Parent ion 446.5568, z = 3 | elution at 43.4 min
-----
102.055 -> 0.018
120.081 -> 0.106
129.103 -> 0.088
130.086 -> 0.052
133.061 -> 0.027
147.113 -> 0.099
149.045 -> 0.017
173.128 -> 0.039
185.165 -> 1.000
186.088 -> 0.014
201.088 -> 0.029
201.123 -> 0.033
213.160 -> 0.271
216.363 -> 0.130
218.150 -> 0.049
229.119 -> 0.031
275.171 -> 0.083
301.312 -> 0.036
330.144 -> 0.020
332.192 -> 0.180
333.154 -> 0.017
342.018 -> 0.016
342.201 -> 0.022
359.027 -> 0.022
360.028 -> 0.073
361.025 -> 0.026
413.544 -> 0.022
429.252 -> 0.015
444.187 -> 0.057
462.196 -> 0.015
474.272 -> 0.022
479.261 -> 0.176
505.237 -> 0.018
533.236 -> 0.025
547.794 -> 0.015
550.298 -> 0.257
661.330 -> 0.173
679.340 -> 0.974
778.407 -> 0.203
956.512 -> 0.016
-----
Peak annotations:
- y1, 147.11
- y1-H2O, 129.10
- y1-NH3, 130.09
- y8²⁺, 474.27
- E immonium, 102.06
- y9²⁺, 547.79
Peptide matches:
* DQM(ox)EAVRTMLK (confidence 0.90)
Elemental formula: C54H96N16O19S2
Theoretical neutral mass: 1336.6479 Da
Matched intensity: 7%
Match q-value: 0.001
From protein: A-type potassium channel modulatory protein DPP6 (Dpp6, Q9Z218)
Residues: 626-636
Species: Mus musculus
Observed mass: 1336.649 Da
Residues the ladder does not order: D1-Q2, E4-L10
Apparently also in the isolation window: LVEAFGGAK, 2+, precursor 446.25. Ions: b2 213.16, y2 218.15, y3 275.17, y4 332.19, b3 342.20, y5 479.26, y6 550.30, y7 679.34, y8 778.41

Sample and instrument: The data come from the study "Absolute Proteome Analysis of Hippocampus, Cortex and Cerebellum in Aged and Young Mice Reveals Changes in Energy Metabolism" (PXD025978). Taxonomy: Mus musculus. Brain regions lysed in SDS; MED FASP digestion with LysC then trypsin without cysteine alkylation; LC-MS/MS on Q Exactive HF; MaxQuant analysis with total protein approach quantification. Experimental condition: strain: C57BL/10J; extract: SDS lysate, MED FASP LysC and trypsin digest. Digestion enzyme: trypsin. Instrument used: Q Exactive HF. Fragmentation used: HCD.